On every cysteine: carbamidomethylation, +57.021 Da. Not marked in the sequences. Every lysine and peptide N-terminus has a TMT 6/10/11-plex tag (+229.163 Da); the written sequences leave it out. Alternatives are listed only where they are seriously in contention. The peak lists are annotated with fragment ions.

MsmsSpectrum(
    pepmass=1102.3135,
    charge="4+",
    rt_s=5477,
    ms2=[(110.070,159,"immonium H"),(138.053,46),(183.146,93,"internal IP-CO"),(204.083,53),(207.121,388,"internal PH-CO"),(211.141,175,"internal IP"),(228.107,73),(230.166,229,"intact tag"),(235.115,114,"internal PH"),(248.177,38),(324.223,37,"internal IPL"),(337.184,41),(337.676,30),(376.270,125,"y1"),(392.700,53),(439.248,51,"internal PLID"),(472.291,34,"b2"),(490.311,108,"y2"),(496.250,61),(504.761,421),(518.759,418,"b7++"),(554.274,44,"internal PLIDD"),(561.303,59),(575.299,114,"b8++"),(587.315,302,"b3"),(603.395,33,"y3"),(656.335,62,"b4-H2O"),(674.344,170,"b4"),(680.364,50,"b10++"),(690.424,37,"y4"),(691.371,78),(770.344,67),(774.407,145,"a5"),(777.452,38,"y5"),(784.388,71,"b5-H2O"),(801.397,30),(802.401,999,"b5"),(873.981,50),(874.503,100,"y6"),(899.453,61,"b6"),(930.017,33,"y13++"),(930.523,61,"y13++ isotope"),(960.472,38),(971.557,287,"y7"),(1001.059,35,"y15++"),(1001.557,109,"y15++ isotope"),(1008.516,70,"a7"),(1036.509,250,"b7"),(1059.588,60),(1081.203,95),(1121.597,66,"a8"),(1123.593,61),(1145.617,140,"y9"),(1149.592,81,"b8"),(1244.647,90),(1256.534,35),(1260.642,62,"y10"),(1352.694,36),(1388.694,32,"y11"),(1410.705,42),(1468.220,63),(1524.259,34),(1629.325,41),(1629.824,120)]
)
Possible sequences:
1. IEDSQPHIPLIDDTDLEEDAALKQN(deam)SSPPSSLNK isolated at M+1 (likely)
Measured neutral mass: 4405.225 Da (M+1 peak)

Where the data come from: The analysed material came from Mus musculus. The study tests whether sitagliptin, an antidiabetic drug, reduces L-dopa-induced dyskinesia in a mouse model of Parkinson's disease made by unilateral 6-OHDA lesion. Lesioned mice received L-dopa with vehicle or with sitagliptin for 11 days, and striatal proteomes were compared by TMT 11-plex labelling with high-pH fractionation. The sample: run type: fraction series; material: striatum; mixed conditions: vehicle + L-dopa and sitagliptin + L-dopa; fraction: fraction 09. The proteins underwent trypsin digestion. Instrument: Orbitrap Exploris 240, HCD.